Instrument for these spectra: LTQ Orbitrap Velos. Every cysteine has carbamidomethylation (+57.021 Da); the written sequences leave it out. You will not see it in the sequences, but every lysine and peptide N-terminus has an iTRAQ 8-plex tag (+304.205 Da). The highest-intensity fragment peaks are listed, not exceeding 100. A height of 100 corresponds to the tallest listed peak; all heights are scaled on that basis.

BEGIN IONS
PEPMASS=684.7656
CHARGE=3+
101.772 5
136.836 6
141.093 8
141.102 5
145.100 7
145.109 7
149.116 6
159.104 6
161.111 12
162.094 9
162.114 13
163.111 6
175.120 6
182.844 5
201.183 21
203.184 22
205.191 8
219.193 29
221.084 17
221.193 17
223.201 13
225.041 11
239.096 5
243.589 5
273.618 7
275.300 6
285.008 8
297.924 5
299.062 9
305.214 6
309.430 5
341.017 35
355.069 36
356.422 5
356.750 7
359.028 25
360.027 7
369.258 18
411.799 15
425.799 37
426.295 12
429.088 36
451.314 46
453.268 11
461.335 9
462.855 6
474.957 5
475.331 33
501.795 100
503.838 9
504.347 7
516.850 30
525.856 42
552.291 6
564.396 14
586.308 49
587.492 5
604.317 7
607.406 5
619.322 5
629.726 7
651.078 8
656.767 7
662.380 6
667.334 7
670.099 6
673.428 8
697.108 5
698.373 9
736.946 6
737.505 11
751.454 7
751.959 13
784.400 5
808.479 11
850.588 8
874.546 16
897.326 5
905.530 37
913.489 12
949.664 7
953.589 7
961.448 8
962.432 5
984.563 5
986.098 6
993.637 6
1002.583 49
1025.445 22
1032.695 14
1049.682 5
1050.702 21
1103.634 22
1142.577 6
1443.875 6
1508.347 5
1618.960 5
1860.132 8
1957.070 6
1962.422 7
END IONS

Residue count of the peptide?
Peptide length = 12 residues.

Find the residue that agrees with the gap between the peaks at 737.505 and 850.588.
The step is 113.083; leucine or isoleucine (L/I) has residue mass 113.084 and matches it.

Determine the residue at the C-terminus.
Lysine, K.

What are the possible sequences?
  KLVTPPGSGGVK, 99%

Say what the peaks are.
whole tag = 305.214, b1^2 = 369.258, b2^2 = 425.799, b2^2 iso1 = 426.295, y1 = 451.314, y7^2 = 453.268, b3^2 = 475.331, y8^2 = 501.795, b4-18^2 = 516.850, b4^2 = 525.856, y3 = 607.406, b1 = 737.505, y5 = 751.454, b10^2 = 751.959, y6 = 808.479, b2 = 850.588, y7 = 905.530, b3 = 949.664, y8-18 = 984.563, y8 = 1002.583, b4-18 = 1032.695, b4 = 1050.702, y9 = 1103.634

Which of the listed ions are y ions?
y1, y3, y5, y6, y7, y8 and y9.

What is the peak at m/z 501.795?
The peak at m/z 501.795 is assigned to y8^2, which represents the last 8 residues (PPGSGGVK), charge 2+.